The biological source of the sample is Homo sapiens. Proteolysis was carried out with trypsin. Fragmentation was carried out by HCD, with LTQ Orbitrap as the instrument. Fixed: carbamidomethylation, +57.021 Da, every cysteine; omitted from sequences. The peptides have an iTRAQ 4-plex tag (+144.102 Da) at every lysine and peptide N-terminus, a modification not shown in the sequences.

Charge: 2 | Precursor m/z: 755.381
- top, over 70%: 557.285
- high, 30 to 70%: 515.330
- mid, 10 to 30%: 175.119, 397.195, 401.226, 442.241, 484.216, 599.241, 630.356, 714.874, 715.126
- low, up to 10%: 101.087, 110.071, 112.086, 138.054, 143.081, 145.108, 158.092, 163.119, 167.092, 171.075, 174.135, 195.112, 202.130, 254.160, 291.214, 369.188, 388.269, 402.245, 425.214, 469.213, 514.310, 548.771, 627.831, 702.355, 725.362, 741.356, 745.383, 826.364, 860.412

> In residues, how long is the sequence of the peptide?
Length: 11 residues.

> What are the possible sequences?
HDPRDDDLNLR
Confidence in the match: 99%

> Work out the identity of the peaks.
  557.285 y9++
  515.330 y4+
  599.241 int PRDDD
  484.216 int DPRD
  630.356 y5+
  397.195 b2+
  175.119 y1+
  158.092 y1-NH3+
  254.160 int PR
  548.771 y9-NH3++
  110.071 imm H
  745.383 y6+
  145.108 intact tag
  402.245 y3+
  860.412 y7+
  369.188 int DPR
  112.086 imm R-NH3

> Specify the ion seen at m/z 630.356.
mz=630.356; ion=y5+; description=the last 5 residues (DLNLR), charge 1+

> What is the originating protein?
Collagen alpha-2(VI) chain (COL6A2, P12110), residues 735 to 745.

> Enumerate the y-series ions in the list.
y1, y3, y4, y5, y6, y7 and y9.